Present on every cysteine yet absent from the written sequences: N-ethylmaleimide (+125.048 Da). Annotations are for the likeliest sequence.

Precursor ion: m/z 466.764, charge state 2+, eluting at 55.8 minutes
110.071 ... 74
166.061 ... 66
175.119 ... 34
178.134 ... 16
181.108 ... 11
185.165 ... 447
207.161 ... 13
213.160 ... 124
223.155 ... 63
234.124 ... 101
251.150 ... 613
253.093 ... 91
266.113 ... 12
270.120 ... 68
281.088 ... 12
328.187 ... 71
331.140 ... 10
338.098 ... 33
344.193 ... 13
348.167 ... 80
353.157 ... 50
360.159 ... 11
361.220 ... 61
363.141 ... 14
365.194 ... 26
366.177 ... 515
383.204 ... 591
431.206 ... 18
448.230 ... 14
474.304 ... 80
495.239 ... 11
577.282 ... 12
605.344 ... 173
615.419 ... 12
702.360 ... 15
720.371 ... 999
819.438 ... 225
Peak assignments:
y1 +R	175.119
y3 +SV	361.220
y4 +L	474.304
y5 +M	605.344
y6 +D	720.371
y7 +V	819.438
b2 +IV	213.160
b3 +D	328.187
y3-NH3	344.193
y6-H2O	702.360
a2	185.165
int. DML	360.159
Sequence: IVDMLSVR [99%]
Chemical formula: C40H73N11O12S
Calculated monoisotopic mass: 931.5161 Da
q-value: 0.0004
Measured neutral mass: 931.513 Da
Order not shown by the fragments: S6-V7

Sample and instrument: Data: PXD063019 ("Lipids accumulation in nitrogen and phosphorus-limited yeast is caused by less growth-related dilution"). Species listed for the study: Yarrowia lipolytica and Rhodotorula toruloides. Experimental condition: strain: IFO0880; material: cells; method: label-free data-dependent acquisition, Orbitrap Fusion Lumos. Cleaved with trypsin. Fragmentation was carried out by HCD.